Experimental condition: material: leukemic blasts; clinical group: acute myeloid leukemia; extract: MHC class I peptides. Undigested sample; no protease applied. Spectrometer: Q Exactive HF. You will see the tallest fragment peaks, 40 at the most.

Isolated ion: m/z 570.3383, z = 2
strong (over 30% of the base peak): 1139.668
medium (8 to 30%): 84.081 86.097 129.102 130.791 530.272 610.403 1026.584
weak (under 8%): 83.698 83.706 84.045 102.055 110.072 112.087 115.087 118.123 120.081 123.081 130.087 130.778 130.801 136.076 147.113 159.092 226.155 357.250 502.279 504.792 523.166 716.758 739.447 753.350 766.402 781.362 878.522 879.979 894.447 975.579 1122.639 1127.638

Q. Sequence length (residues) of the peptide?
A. 9 amino acid residues.

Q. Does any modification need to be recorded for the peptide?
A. No modification to report.

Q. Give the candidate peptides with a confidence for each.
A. FPREPRPKL - 99%

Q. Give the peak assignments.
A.
  84.045 imm. E-H2O
  84.081 imm. K-NH3
  86.097 imm. L/I
  102.055 imm. E
  112.087 imm. R-NH3
  120.081 imm. F
  357.250 y3
  502.279 a4
  504.792 b8++
  530.272 b4
  610.403 y5
  739.447 y6
  766.402 b6-NH3
  878.522 y7-NH3
  975.579 y8-NH3
  1139.668 p